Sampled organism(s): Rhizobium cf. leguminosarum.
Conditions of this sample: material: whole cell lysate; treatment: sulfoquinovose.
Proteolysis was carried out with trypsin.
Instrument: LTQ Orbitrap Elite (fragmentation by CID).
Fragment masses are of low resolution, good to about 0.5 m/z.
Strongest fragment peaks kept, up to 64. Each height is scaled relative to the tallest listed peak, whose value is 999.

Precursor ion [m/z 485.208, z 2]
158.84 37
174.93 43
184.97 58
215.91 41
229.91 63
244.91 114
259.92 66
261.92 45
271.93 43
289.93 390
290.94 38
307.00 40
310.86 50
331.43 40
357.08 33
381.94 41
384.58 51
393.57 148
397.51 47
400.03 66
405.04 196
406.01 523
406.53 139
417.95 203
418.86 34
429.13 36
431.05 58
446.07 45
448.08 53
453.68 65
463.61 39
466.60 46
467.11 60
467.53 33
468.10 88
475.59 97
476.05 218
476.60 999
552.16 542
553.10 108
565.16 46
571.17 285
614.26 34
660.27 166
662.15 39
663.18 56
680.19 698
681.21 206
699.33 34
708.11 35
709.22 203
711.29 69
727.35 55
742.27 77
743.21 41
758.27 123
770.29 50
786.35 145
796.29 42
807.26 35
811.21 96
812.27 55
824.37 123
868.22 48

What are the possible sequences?
TGMQFDDR, almost certain

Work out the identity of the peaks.
y1 (174.93), a3 (261.92), y2 or b3 (289.93), b4-H2O (400.03), y3 (405.04), y6^2 (406.01), b4 (417.95), b4 isotope (418.86), prec-H2O^2 (476.05), y4 (552.16), y4 isotope (553.10), b5 (565.16), y5 (680.19), y5 isotope (681.21), y6 (811.21), y6 isotope (812.27), y7 (868.22)

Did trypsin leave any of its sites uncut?
There are none.

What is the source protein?
Outer membrane lipoprotein carrier protein LolA (A4A59_02185, A0A154IMQ3, Rhizobium leguminosarum), residues 198 to 205; the same sequence is also encoded elsewhere (other genes: 12).